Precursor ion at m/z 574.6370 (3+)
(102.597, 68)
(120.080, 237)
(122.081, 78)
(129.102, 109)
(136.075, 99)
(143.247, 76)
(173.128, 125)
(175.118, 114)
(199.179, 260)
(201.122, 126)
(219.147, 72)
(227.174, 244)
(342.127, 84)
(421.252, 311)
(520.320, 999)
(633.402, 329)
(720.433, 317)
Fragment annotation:
- y1 +R, 175.118
- y3 +FV, 421.252
- y4 +V, 520.320
- y5 +I, 633.402
- y6 +S, 720.433
- b2 +LL, 227.174
- a2, 199.179
- int. SI-28, 173.128
- int. SI, 201.122
- imm F, 120.080
Interpretation: LLETEETDASIVFVR
Certainty: 90%
Other possibilities: none found
Error: +0.5 ppm
Matched intensity: 84%
Bond coverage: 6 of 14
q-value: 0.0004
Organism: Vibrio cholerae
Residues whose order the peaks leave open: E3-A9, F13-V14

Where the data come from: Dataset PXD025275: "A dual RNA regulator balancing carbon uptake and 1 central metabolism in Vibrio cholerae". This one is from Vibrio cholerae O1 biovar El Tor str. N16961. Recorded for this sample: material: cell lysate immunoprecipitate; genotype: wild type with SPA-tagged vcdP over-expression plasmid; treatment: anti-FLAG pull-down; medium: LB; time: mid-log phase. The protein sample was treated with trypsin for digestion. Mass spectrometer: Q Exactive Plus. Fragmentation method: HCD.